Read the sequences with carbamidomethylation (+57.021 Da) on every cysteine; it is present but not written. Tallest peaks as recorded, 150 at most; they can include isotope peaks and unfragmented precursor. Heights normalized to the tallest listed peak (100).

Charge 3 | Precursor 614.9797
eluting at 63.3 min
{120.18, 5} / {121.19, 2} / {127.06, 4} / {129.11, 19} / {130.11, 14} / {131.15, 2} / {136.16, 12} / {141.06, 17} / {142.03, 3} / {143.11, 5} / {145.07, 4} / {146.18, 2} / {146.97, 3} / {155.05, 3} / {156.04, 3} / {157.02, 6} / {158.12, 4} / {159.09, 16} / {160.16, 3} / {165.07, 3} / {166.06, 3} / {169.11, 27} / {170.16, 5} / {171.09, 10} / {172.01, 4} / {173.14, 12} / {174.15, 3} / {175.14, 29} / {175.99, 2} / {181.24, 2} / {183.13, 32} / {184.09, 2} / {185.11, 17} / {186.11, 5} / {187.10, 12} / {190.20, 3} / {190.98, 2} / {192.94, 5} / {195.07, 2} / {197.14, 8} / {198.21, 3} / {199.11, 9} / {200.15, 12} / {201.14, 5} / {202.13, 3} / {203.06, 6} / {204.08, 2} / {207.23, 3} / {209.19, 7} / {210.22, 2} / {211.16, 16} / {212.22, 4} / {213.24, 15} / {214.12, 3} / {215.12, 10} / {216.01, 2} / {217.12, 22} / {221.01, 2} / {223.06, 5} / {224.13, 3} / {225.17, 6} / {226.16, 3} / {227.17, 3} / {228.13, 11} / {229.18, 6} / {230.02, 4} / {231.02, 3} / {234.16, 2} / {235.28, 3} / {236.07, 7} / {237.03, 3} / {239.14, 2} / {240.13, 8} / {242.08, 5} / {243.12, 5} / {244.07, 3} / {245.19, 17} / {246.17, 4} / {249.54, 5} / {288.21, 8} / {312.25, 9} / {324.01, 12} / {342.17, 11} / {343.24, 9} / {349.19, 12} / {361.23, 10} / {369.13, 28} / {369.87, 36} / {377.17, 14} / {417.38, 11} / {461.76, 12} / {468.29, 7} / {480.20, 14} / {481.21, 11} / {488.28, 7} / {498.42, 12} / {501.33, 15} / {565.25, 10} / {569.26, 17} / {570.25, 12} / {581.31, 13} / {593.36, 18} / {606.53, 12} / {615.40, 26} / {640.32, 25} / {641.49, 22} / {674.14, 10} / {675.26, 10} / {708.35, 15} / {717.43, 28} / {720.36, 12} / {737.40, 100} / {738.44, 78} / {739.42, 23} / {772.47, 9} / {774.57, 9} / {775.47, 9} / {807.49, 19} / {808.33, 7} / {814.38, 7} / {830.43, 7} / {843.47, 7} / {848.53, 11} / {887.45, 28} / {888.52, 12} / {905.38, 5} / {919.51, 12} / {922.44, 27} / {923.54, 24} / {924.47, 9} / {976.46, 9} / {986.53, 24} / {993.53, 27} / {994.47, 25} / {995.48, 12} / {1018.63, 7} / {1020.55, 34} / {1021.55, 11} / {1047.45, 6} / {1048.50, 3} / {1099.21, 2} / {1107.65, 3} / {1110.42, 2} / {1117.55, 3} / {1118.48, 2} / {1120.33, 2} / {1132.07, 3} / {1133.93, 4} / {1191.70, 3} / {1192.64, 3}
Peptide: NLDHIDVDAIPAAHWR, high
Modifications: none; Molecular formula: C82H123N25O24; Calculated monoisotopic mass: 1841.9173 Da; Error: -0.0 ppm; Matched intensity: 24%; Backbone bonds with an ion: 13 of 15; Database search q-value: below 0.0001; From protein: Trk system potassium uptake protein TrkA (MSMEG_2769, A0QW13); Protein positions: 32-47; Species: Mycolicibacterium smegmatis; Precursor neutral mass: 1841.917 Da; Stretches of unproven order: N1-L2, D3-H4
Interpreted peaks: 159.09: imm W, 175.14: y1, 200.15: a2, 211.16: b2-NH3, 228.13: b2, 361.23: y2, 461.76: b8^2 or y8^2, 480.20: b4, 498.42: y3, 569.26: y4, 593.36: b5, 640.32: y5, 708.35: b6, 720.36: y6-NH3, 737.40: y6, 807.49: b7, 922.44: b8, 993.53: b9

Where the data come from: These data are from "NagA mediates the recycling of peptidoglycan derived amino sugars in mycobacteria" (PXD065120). Sample organism: Mycolicibacterium smegmatis. Recorded for this sample: material: whole cells; medium: Middlebrook 7H9; time: mid-exponential phase (OD600 0.8); genotype: nagA deletion mutant. Cleavage enzyme: trypsin. Analysis was carried out on Orbitrap Fusion. MS2 resolution: low (0.5 m/z tolerance).